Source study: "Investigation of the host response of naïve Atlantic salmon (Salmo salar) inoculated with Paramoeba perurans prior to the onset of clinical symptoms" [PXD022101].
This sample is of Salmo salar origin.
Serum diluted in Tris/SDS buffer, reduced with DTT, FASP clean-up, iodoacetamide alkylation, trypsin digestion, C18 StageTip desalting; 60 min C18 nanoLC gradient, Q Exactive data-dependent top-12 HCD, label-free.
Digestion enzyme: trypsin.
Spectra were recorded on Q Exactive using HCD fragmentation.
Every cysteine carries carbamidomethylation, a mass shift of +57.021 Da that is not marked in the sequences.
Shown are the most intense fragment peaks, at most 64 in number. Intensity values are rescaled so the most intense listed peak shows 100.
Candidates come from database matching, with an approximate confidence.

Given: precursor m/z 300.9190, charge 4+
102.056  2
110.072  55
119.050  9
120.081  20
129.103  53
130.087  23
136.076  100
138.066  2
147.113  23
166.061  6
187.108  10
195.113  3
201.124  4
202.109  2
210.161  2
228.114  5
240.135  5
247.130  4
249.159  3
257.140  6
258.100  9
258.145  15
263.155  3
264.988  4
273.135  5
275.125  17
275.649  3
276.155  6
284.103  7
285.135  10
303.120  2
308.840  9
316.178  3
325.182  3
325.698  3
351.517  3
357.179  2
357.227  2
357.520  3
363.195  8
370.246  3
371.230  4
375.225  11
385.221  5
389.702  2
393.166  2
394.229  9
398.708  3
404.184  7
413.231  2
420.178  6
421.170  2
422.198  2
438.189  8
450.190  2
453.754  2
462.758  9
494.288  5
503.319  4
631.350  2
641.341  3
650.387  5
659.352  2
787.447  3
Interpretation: IYHHFKVEK
Est. probability: 99%
Other contenders: none found
Monoisotopic mass: 1199.6451 Da | Precursor error: +1.5 ppm | Share of listed intensity explained: 75% | Source protein: Alpha-2-macroglobulin (LOC106580921, A0A1S3NRT6) | Position in protein: 212-220 | Observed mass: 1199.647 Da
Fragment ions:
136.08	imm Y
110.07	imm H
129.10	y1-H2O+
130.09	y1-NH3+
147.11	y1+
120.08	imm F
275.13	int. HH
258.15	y2-H2O+
375.23	y3+
285.14	int. HF
394.23	y6++
462.76	y7++
308.84	y7+++
438.19	int. YHH
363.20	y8+++
276.16	y2+
257.14	int. HF-CO
650.39	y5+
385.22	y6-H2O++
247.13	int. HH-CO
503.32	y4+
787.45	y6+
249.16	a2+
325.70	y5++
263.16	y6+++
413.23	int. HFK
102.06	imm E
453.75	y7-H2O++